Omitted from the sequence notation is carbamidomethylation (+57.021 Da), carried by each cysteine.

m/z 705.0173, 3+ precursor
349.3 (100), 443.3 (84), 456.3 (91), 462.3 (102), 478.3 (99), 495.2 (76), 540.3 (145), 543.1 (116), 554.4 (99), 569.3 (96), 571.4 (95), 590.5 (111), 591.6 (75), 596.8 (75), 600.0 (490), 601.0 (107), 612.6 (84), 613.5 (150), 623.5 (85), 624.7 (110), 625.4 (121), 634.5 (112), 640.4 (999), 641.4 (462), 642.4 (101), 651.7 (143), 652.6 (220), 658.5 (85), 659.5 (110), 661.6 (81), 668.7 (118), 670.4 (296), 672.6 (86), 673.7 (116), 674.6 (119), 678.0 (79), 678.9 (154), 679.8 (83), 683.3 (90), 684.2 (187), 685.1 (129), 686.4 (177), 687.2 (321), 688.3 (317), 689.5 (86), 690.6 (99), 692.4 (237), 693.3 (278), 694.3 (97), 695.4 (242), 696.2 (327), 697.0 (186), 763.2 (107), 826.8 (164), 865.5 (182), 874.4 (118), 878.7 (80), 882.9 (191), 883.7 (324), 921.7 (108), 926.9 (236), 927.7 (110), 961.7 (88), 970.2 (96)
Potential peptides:
#1 SLDHAELVLECQQQLSSR: fairly confident, 95%
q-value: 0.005; Protein: Cullin-like_protein-like_protein (LINF_240029100, A0A6L0XQK8); Position in protein: 692-709; Protein's organism: Leishmania infantum; Stretches of unproven order: S1-D3, H4-L7, L9-E10
Fragment ions:
ion	m/z
y3	349.3
y4	462.3
y5	590.5
y10^2+	624.7
y11^2+	674.6
y15^3+	600.0
b8	865.5
b10^2+	554.4
b11^2+	634.5
b15^2+	882.9
b17^2+	970.2

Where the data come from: The material is from Leishmania infantum. Experimental condition: material: promastigote cells; genotype: 3xmyc-mCherry::CUL1 tagged; treatment: anti-myc pull-down, bait CUL1; extract: anti-myc immunoprecipitate, on-bead tryptic digest. The sample was digested using trypsin. Fragmentation: CID; instrument: LTQ Orbitrap Velos. Fragments were measured at unit resolution, so match them within 0.5 m/z.